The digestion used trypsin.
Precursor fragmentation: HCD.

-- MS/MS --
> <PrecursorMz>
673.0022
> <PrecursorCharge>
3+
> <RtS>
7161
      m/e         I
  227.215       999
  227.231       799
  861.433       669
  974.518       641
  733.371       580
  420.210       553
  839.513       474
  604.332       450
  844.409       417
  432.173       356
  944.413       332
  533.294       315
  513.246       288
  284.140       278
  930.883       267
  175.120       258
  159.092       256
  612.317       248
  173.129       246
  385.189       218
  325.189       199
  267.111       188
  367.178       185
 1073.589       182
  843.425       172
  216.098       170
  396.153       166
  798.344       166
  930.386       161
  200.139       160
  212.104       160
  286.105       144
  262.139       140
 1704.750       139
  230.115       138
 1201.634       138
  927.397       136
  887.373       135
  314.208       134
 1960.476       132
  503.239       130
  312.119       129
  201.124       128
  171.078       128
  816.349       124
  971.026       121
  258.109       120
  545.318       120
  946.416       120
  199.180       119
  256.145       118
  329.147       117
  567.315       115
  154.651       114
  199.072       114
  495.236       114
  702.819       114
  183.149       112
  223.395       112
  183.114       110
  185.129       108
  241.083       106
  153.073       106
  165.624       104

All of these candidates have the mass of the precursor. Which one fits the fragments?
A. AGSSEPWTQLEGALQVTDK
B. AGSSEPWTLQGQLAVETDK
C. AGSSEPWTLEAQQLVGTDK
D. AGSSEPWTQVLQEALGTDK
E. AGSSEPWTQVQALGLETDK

D fits best.

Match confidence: 0.99
Fragment annotation: 159.092 -> imm W; 216.098 -> b3; 262.139 -> y2; 329.147 -> int(QEA); 367.178 -> int(PWT-18); 385.189 -> int(PWT); 420.210 -> y4; 432.173 -> b5; 513.246 -> int(PWTQ); 533.294 -> y5; 604.332 -> y6; 612.317 -> int(PWTQV); 733.371 -> y7; 798.344 -> b8-18; 816.349 -> b8; 843.425 -> y8-18; 844.409 -> y8-17; 861.433 -> y8; 944.413 -> b9; 974.518 -> y9; 1073.589 -> y10; 1201.634 -> y11